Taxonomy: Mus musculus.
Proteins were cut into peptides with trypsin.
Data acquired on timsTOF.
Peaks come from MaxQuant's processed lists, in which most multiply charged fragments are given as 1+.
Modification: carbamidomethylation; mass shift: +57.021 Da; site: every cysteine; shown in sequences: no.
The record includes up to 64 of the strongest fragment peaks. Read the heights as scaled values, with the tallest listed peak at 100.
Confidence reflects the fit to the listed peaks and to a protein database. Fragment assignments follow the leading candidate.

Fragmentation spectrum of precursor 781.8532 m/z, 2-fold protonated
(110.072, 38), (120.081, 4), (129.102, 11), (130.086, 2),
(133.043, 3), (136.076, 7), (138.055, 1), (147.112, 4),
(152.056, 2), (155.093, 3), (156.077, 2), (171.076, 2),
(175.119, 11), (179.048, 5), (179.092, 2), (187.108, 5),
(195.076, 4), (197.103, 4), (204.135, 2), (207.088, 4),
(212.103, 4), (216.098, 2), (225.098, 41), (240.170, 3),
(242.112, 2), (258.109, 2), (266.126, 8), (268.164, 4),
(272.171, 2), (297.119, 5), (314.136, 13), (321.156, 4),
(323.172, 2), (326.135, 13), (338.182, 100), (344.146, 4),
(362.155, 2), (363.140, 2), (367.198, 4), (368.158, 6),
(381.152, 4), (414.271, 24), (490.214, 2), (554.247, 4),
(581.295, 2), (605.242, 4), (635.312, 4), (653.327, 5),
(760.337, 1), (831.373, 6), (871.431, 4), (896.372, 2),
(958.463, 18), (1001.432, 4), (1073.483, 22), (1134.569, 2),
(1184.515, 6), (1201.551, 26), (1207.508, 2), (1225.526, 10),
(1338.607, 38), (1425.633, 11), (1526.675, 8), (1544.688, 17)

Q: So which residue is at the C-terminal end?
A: Arginine, R.

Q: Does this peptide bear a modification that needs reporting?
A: No modification to report.

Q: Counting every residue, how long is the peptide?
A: The peptide is 13 residues long.

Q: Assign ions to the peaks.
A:
m/z 175.12: y1 +R
m/z 338.18: y2 +Y
m/z 871.43: y7
m/z 958.46: y8 +S
m/z 1073.48: y9 +D
m/z 1201.55: y10 +Q
m/z 1338.61: y11 +H
m/z 1425.63: y12 +S
m/z 225.10: b2 +HS
m/z 362.16: b3 +H
m/z 490.21: b4 +Q
m/z 605.24: b5 +D
m/z 896.37: b8 +SGF
m/z 1225.53: b11 +ITD
m/z 321.16: y2-NH3
m/z 1184.52: y10-NH3
m/z 207.09: b2-H2O
m/z 344.15: b3-H2O
m/z 1207.51: b11-H2O
m/z 197.10: a2
m/z 266.13: HQ internal
m/z 381.15: HQD internal
m/z 110.07: imm. H
m/z 120.08: imm. F
m/z 136.08: imm. Y

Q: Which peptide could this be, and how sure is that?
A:
1) HSHQDSGFITDYR, 0.99

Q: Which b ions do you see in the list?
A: b2, b3, b4, b5, b8 and b11.

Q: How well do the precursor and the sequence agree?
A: Calculation gives m/z 781.8528, hence an error of +0.6 ppm.

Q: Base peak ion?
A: That peak, m/z 338.182, is y2: the last 2 residues (YR), charge 1+.